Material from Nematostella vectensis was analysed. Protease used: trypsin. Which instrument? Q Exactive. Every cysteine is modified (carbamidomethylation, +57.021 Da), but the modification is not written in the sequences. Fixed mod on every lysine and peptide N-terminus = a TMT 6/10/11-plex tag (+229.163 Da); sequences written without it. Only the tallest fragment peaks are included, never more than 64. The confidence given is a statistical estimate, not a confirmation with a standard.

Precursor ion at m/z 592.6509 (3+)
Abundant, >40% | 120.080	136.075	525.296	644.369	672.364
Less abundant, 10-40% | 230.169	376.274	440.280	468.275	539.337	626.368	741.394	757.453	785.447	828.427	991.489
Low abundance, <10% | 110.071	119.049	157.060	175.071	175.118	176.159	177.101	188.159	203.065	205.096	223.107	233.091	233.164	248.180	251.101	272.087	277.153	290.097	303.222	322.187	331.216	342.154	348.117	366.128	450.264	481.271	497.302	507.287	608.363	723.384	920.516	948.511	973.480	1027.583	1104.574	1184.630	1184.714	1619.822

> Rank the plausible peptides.
THGFIYSDSYK (99%)

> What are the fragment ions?
110.071 is H immonium, 120.080 is F immonium, 136.075 is Y immonium, 175.071 is internal SD-CO, 177.101 is internal GF-CO, 203.065 is internal SD, 205.096 is internal GF, 223.107 is internal YS-CO, 230.169 is whole tag, 233.091 is internal YS-H2O, 251.101 is internal YS, 272.087 is internal SDS-H2O, 277.153 is internal IY, 290.097 is internal SDS, 303.222 is a1, 331.216 is b1, 342.154 is internal HGF, 348.117 is internal YSD-H2O, 366.128 is internal YSD, 376.274 is y1, 440.280 is a2, 450.264 is b2-H2O, 468.275 is b2, 497.302 is a3, 507.287 is b3-H2O, 525.296 is b3, 539.337 is y2, 608.363 is y3-H2O, 626.368 is y3, 644.369 is a4, 672.364 is b4, 723.384 is y4-H2O, 741.394 is y4, 757.453 is a5, 785.447 is b5, 828.427 is y5, 920.516 is a6, 948.511 is b6, 973.480 is y6-H2O, 991.489 is y6, 1104.574 is y7